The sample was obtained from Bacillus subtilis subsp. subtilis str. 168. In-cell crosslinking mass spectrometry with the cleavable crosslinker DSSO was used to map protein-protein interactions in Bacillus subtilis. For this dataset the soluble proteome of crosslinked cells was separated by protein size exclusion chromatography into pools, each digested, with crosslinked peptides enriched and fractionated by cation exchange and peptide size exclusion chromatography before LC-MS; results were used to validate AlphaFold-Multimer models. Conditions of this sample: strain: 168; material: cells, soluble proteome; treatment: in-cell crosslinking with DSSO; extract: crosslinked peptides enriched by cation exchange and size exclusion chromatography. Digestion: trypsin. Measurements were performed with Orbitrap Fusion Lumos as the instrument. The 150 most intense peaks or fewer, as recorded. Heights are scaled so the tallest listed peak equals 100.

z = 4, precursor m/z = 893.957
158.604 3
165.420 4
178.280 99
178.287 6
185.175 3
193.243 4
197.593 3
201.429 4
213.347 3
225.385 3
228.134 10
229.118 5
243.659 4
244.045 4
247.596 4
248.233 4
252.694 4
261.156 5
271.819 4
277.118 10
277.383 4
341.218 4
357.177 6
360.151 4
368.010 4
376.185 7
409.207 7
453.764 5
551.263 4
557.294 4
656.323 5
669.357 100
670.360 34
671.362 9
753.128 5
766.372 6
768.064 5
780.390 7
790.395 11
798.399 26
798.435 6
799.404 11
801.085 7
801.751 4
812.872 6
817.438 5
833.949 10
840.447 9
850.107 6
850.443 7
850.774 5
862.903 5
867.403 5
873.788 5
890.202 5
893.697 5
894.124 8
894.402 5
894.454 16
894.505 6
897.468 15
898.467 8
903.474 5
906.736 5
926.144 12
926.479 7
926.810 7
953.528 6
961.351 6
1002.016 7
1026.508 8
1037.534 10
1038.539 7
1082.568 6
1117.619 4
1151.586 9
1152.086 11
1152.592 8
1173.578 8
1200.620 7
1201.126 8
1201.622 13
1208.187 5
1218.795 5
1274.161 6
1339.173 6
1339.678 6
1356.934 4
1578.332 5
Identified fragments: 669.36 = y(6), 670.36 = y(6) iso1, 798.40 = y(7), 897.47 = y(8), 1201.62 = b(25)++ iso2, 799.40 = y(7) iso1, 228.13 = b(3), 671.36 = y(6) iso2, 840.45 = b(9), 1201.13 = b(25)++ iso1, 898.47 = y(8) iso1, 1026.51 = y(9), 1173.58 = y(10), 780.39 = y(7)-H2O, 376.19 = y(3), 1200.62 = b(25)++, 409.21 = internal-PPVD, 1082.57 = b(11), 953.53 = b(10), 357.18 = internal-LEN, 1274.16 = b(26)++, 261.16 = y(2), 656.32 = b(7), 341.22 = b(4)
Best match: GGIIDEAALLEALENGHVAGAALDVFEVEPPVDNK
Chance of being right: 0.90
Close rivals: none close
Elemental formula: C158H250N40O54
Monoisotopic mass: 3571.8046 Da
Explained intensity: 41%
Backbone bonds with an ion: 13 of 34
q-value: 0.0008
Source protein: D-3-phosphoglycerate dehydrogenase (serA, P35136)
Species: Bacillus subtilis
Observed mass: 3571.799 Da